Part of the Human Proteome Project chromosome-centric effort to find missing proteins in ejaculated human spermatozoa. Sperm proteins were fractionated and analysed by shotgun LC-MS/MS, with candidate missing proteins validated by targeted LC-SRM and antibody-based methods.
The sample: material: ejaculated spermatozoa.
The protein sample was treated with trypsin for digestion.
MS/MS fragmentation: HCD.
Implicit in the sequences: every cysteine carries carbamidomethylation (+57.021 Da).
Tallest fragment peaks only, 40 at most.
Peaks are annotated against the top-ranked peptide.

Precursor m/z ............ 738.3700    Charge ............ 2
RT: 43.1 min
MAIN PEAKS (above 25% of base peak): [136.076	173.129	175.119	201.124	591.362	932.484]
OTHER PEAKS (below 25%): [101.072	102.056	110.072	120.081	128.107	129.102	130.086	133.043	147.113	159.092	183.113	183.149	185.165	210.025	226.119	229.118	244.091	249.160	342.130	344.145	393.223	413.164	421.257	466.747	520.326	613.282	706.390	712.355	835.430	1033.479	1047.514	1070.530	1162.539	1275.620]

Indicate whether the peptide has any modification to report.
Nope.

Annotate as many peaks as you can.
175.119 [y1] | 421.257 [y3] | 520.326 [y4] | 591.362 [y5] | 706.390 [y6] | 835.430 [y7] | 932.484 [y8] | 466.747 [y8^2] | 1047.514 [y9] | 1162.539 [y10] | 1275.620 [y11] | 201.124 [b2] | 183.113 [b2-H2O] | 173.129 [a2] | 229.118 [int LD] | 342.130 [int DPE] | 344.145 [int LDD] | 413.164 [int PEDA] | 102.056 [imm(E)] | 120.081 [imm(F)]

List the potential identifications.
TVLDDPEDAVFVR
Confidence in the match: 0.99
Other contenders: none

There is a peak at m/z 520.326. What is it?
Ion: y4. m/z: 520.326. Corresponds to the last 4 residues (VFVR), charge 1+.

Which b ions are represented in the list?
b2.

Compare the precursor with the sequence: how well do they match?
The theoretical m/z is 738.3725, which gives an error of -3.3 ppm.